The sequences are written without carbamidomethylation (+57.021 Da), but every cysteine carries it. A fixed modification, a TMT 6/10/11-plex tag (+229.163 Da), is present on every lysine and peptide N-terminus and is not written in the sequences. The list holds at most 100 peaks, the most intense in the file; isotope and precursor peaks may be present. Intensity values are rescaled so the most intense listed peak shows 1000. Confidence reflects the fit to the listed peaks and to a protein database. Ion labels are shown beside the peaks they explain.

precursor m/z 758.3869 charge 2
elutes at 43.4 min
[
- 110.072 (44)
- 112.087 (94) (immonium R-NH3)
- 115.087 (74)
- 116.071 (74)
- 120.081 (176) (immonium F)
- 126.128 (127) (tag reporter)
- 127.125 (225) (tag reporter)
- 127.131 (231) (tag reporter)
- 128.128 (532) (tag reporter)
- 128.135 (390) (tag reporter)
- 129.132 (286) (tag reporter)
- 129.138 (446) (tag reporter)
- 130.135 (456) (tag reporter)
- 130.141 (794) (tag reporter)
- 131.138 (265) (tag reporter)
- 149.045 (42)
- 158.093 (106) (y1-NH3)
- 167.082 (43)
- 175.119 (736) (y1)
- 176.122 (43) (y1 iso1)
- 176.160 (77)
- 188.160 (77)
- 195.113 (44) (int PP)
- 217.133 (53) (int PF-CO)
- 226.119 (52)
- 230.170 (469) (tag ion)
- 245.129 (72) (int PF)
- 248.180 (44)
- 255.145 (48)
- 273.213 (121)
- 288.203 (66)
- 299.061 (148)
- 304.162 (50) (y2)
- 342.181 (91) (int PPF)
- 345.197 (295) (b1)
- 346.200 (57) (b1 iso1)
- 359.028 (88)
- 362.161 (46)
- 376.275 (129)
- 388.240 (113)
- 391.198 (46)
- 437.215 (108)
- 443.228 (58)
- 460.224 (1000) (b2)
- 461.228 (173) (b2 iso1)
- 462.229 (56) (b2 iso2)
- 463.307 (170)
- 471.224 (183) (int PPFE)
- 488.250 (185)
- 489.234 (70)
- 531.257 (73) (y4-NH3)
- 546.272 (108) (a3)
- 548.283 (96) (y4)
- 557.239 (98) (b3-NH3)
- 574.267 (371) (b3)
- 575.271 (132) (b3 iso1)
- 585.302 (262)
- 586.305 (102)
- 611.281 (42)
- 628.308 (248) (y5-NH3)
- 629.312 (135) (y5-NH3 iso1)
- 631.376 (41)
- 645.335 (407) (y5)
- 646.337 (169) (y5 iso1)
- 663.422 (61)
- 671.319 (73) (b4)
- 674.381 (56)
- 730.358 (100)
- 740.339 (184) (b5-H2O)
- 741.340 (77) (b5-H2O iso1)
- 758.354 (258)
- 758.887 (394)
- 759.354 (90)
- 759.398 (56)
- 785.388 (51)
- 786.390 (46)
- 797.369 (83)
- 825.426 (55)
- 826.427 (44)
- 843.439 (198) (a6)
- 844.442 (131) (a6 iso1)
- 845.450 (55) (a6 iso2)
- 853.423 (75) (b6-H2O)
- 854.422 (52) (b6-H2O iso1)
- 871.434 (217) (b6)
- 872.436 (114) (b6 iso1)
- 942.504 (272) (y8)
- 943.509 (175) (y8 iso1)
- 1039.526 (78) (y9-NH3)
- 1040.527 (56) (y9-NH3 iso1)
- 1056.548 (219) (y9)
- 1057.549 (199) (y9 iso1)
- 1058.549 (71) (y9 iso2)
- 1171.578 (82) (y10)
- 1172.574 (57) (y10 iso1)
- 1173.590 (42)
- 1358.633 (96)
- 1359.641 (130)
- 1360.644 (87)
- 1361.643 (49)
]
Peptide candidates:
1. DDNPSLPPFER 0.99
Modified residues: only the fixed ones | Mass error: +1.6 ppm | Matched intensity: 74% | Species: Mus musculus | Order taken from the database: S5-L6, P8-F9

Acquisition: Organism(s): Mus musculus. Sample conditions: strain: C57BL/6 background; material: tibialis anterior muscle; health: mixed: healthy and Duchenne muscular dystrophy models; time: 16 weeks of age; multiplexed genotypes: wild type, mdx, mdx52 (3 mice each); fraction: IEF fraction 12. Peptides were generated by digestion with trypsin. The fragmentation method was HCD, and the measurements were made on Q Exactive.